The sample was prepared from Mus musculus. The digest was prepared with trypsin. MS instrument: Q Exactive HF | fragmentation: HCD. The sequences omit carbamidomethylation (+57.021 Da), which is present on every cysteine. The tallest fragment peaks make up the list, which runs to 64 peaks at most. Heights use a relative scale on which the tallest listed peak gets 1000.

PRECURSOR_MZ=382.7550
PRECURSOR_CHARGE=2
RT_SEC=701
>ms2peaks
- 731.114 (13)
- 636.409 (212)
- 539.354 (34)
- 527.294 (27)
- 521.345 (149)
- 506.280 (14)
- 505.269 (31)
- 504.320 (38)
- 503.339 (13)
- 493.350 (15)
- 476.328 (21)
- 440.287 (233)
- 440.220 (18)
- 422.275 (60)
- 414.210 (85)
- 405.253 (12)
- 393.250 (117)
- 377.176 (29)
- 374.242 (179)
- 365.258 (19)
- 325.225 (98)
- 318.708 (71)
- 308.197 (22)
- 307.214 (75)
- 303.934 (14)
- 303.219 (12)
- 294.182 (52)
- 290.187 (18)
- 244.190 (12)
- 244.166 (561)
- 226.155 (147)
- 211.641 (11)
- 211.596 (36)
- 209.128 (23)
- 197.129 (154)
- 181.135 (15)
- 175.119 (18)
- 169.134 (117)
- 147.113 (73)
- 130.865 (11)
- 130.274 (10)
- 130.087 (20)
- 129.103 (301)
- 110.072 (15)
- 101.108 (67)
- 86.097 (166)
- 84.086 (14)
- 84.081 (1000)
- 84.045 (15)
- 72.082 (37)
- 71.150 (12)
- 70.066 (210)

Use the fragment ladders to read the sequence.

Precursor neutral mass is 763.495 Da (m/z 382.7550, charge state 2+).

y ions: C-terminus first, starting mass water plus a proton (19.018):
y1 147.113: +128.095 = K
y2 244.166: +97.053 = P
y4 440.287: +196.121 = a gap consistent with P + V
y5 539.354: +99.067 = V
y6 636.409: +97.055 = P
End of the y ladder to MH+: 128.09 = K

b-ion ladder, read starting at the N-terminus, from a single proton (1.007):
b2 226.155: +225.148 = a gap consistent with K + P
b3 325.225: +99.070 = V
b4 422.275: +97.050 = P
b5 521.345: +99.070 = V
Delta (MH+ - H2O - last b): 225.15 = a gap consistent with K + P

Matched peptide: KPVPVPK. Calculated mass: 763.496 Da.

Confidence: confident, 99%
Marked peaks: 147.11 = y(1), 244.17 = y(2), 440.29 = y(4), 539.35 = y(5), 636.41 = y(6), 318.71 = y(6)++, 226.16 = b(2), 325.23 = b(3), 422.28 = b(4), 211.64 = b(4)++, 521.35 = b(5), 129.10 = y(1)-H2O, 130.09 = y(1)-NH3, 209.13 = b(2)-NH3, 307.21 = b(3)-H2O, 308.20 = b(3)-NH3, 405.25 = b(4)-NH3, 503.34 = b(5)-H2O, 504.32 = b(5)-NH3, 101.11 = a(1), 493.35 = a(5), 374.24 = p-NH3++, 169.13 = int(PV-CO), 197.13 = int(PV), 294.18 = int(PVP), 393.25 = int(PVPV), 70.07 = immonium P, 72.08 = immonium V, 84.08 = immonium K-NH3